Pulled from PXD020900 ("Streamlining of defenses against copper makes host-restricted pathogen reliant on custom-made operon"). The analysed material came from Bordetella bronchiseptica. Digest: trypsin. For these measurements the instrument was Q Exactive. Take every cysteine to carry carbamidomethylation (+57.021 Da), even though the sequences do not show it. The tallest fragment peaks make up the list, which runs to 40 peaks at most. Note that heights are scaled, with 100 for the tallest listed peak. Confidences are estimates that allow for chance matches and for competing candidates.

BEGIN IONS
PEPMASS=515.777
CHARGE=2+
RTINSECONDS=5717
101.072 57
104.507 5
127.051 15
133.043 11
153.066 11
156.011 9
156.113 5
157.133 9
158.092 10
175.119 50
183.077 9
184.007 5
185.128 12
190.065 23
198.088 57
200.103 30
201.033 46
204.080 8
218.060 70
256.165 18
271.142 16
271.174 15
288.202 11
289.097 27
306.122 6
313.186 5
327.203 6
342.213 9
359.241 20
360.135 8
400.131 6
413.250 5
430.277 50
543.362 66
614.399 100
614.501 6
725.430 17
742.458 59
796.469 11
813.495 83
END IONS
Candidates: {"GCAQALAALR": "99%"}
Modifications: only the fixed ones
Chemical formula: C42H75N15O13S
Theoretical neutral mass: 1029.5389 Da
Share of listed intensity explained: 81%
Backbone bonds with an ion: 8 of 9
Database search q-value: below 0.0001
Species: Bordetella bronchiseptica
Peaks accounted for: 175.119 -> y1 | 288.202 -> y2 | 359.241 -> y3 | 430.277 -> y4 | 543.362 -> y5 | 614.399 -> y6 | 742.458 -> y7 | 813.495 -> y8 | 218.060 -> b2 | 289.097 -> b3 | 158.092 -> y1-NH3 | 271.174 -> y2-NH3 | 342.213 -> y3-NH3 | 413.250 -> y4-NH3 | 725.430 -> y7-NH3 | 796.469 -> y8-NH3 | 400.131 -> b4-NH3 | 190.065 -> a2 | 157.133 -> int AL-CO | 185.128 -> int AL | 200.103 -> int AQ | 256.165 -> int ALA | 271.142 -> int AQA | 313.186 -> int QAL | 327.203 -> int ALAA | 360.135 -> int CAQ | 101.072 -> Q immonium | 133.043 -> C(cam) immonium